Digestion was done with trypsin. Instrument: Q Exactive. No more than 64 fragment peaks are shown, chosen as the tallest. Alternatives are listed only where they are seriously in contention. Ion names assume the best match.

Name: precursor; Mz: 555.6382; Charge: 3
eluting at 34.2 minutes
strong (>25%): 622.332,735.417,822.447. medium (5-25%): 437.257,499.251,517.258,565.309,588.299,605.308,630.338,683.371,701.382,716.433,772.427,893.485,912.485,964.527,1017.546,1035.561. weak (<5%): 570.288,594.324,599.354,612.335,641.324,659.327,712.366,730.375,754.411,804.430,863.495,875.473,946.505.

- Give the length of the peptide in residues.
  Residue count: 16.

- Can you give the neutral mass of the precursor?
  M = (m/z − 1.00728) × 3 = 1663.893 Da.

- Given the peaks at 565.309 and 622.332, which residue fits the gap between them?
  gap=57.023; residue=glycine (G); residue mass=57.021

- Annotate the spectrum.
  {"437.257": "y3+", "499.251": "b5-H2O+", "517.258": "b5+", "565.309": "y4+", "605.308": "y5-NH3+", "612.335": "b6-H2O+", "622.332": "y5+", "630.338": "b6+", "683.371": "b7-H2O+", "701.382": "b7+", "735.417": "y6+", "754.411": "b8-H2O+", "772.427": "b8+", "804.430": "y7-H2O+", "822.447": "y7+", "875.473": "y8-H2O+", "893.485": "y8+", "912.485": "b10-H2O+", "946.505": "y9-H2O+", "964.527": "y9+", "1017.546": "y10-H2O+", "1035.561": "y10+"}

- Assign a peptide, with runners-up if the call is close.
  * ISSQTIAAASLGQVYR	99%

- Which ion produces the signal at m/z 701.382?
  mz=701.382; ion=b7+; description=the first 7 residues (ISSQTIA), charge 1+

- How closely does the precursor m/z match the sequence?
  Theoretical m/z 555.6371; mass error +2.1 ppm.

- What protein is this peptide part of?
  Protein ACTIVITY OF BC1 COMPLEX KINASE 1, chloroplastic (ABC1K1, Q8RWG1), residues 237 to 252 (shared; other genes: 3).